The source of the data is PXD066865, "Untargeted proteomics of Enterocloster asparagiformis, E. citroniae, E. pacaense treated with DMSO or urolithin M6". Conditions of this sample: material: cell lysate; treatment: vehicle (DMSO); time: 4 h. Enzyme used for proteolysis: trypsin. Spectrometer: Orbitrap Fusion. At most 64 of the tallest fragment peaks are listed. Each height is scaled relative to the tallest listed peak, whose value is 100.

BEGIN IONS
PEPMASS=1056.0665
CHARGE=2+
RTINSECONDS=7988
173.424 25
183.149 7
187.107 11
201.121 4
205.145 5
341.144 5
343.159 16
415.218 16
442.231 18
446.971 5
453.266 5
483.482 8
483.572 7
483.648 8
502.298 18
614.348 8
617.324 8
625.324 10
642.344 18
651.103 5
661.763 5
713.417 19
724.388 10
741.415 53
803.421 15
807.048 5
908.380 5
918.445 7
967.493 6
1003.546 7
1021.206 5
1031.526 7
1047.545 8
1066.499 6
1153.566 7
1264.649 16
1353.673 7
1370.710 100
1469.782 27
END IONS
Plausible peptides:
1. K(+58.01)IDQVVPEIIDSVDGLNAK	more likely than not, 75%
Observed mass: 2110.118 Da
Fragment matches: 1370.710 y13+; 741.415 b6+; 1469.782 y14+; 713.417 a6+; 642.344 b5+; 442.231 internal-DQVV; 502.298 y5+; 343.159 internal-DQV; 415.218 b3+; 803.421 y8+; 187.107 internal-SV; 724.388 b6-NH3+; 625.324 b5-NH3+; 617.324 y6+; 1047.545 precursor-NH3++; 614.348 a5+; 918.445 y9+; 1031.526 y10+; 1353.673 y13-NH3+; 967.493 b8+; 453.266 internal-PEII; 201.121 y2-NH3+